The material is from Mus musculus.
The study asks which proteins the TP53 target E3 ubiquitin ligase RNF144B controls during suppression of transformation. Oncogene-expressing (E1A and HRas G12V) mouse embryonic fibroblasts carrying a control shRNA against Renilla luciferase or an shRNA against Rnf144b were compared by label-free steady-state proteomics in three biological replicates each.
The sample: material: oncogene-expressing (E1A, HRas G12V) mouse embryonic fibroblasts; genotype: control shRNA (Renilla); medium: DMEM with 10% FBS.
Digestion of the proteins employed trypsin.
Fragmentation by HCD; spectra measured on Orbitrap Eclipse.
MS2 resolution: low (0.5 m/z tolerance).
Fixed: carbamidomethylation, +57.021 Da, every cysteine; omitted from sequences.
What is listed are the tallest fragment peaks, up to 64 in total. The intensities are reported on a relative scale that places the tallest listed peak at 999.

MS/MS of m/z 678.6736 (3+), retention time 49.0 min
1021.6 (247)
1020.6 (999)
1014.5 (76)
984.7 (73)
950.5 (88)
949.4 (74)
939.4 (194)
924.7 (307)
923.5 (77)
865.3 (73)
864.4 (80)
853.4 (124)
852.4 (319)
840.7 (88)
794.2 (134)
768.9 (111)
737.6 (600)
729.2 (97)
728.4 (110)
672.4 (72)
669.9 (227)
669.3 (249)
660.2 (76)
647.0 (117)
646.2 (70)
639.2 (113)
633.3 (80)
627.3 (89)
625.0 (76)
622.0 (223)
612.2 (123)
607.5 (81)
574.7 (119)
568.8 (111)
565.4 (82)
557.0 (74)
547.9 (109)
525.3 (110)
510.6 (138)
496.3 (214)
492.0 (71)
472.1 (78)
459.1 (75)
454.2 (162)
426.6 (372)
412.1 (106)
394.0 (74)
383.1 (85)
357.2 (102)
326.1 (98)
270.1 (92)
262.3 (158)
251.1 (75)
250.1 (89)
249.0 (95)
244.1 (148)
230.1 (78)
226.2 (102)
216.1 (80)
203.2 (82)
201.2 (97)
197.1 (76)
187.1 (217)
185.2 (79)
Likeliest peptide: SVSSSLPVEGAPAPQMPHSR (confident, 99%)
Modified residues: none
Calculated monoisotopic mass: 2033.0000 Da
Intensity explained: 48%
Bond coverage: 11 of 19
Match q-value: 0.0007
Termini: one end was not made by the enzyme
Residues the ladder does not order: S1-V2, P7-V8, G10-A11, P14-Q15, P17-H18, S19-R20
Annotation:
1021.6 (247) "y9 iso1"
1020.6 (999) "y9"
1014.5 (76) "b11"
984.7 (73) "?"
950.5 (88) "?"
949.4 (74) "?"
939.4 (194) "?"
924.7 (307) "y18 2+"
923.5 (77) "y8"
865.3 (73) "?"
864.4 (80) "?"
853.4 (124) "y7 iso1"
852.4 (319) "y7"
840.7 (88) "?"
794.2 (134) "y15 2+"
768.9 (111) "?"
737.6 (600) "y14 2+"
729.2 (97) "?"
728.4 (110) "?"
672.4 (72) "?"
669.9 (227) "?"
669.3 (249) "?"
660.2 (76) "?"
647.0 (117) "?"
646.2 (70) "?"
639.2 (113) "y12 2+"
633.3 (80) "?"
627.3 (89) "y5"
625.0 (76) "?"
622.0 (223) "?"
612.2 (123) "?"
607.5 (81) "?"
574.7 (119) "y11 2+"
568.8 (111) "?"
565.4 (82) "?"
557.0 (74) "?"
547.9 (109) "?"
525.3 (110) "?"
510.6 (138) "?"
496.3 (214) "y4"
492.0 (71) "y14 3+"
472.1 (78) "?"
459.1 (75) "?"
454.2 (162) "?"
426.6 (372) "y12 3+ or y7 2+"
412.1 (106) "?"
394.0 (74) "?"
383.1 (85) "?"
357.2 (102) "?"
326.1 (98) "?"
270.1 (92) "?"
262.3 (158) "y2"
251.1 (75) "?"
250.1 (89) "?"
249.0 (95) "?"
244.1 (148) "y2-H2O"
230.1 (78) "?"
226.2 (102) "?"
216.1 (80) "?"
203.2 (82) "?"
201.2 (97) "?"
197.1 (76) "?"
187.1 (217) "b2"
185.2 (79) "?"